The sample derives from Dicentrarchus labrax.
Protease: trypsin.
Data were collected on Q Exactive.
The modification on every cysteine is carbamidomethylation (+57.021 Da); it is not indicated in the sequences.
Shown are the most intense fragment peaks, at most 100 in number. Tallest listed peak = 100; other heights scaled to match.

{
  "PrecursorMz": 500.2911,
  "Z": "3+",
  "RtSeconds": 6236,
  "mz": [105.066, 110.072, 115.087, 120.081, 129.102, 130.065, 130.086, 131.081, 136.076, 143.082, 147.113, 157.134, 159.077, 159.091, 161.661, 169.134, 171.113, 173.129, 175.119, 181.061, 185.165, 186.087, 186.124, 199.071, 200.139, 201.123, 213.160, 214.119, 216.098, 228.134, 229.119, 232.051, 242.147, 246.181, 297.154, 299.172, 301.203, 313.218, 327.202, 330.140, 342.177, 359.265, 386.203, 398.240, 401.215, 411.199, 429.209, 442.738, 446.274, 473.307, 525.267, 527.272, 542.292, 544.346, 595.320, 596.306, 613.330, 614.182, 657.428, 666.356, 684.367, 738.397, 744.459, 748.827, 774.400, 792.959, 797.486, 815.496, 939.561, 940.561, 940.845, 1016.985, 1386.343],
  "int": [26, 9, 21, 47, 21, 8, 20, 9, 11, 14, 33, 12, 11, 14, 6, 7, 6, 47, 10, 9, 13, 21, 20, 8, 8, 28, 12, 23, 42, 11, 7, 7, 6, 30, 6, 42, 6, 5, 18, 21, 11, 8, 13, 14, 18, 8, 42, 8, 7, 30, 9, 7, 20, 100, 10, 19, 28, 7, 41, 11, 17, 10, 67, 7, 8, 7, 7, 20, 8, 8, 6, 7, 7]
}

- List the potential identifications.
  SQNVLAAASIANIVK
How sure: secure

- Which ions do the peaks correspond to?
  147.113 is y1, 246.181 is y2, 359.265 is y3, 473.307 is y4, 544.346 is y5, 657.428 is y6, 744.459 is y7, 815.496 is y8, 216.098 is b2, 330.140 is b3, 429.209 is b4, 542.292 is b5, 613.330 is b6, 684.367 is b7, 129.102 is y1-H2O, 130.086 is y1-NH3, 797.486 is y8-H2O, 939.561 is y10-H2O, 199.071 is b2-NH3, 411.199 is b4-H2O, 525.267 is b5-NH3, 595.320 is b6-H2O, 596.306 is b6-NH3, 666.356 is b7-H2O, 401.215 is a4, 115.087 is internal AA-CO, 131.081 is internal AS-CO, 143.082 is internal AA, 159.077 is internal AS, 173.129 is internal SI-CO, 185.165 is internal VL-CO, 186.087 is internal AN, 186.124 is internal NV-CO, 200.139 is internal NI-CO, 201.123 is internal SI, 213.160 is internal VL, 214.119 is internal NV, 228.134 is internal NI, 299.172 is internal IAN, 327.202 is internal NVL, 342.177 is internal QNV, 386.203 is internal SIAN, 398.240 is internal NVLA, 940.561 is y10-H2O isotope

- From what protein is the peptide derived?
  T-complex protein 1 subunit alpha (tcp1, A0A8P4G7X0), residues 22 to 36.

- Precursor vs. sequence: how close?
  The m/z calculates to 500.2911, so the error is 0.0 ppm.

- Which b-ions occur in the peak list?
  b2, b3, b4, b5, b6 and b7.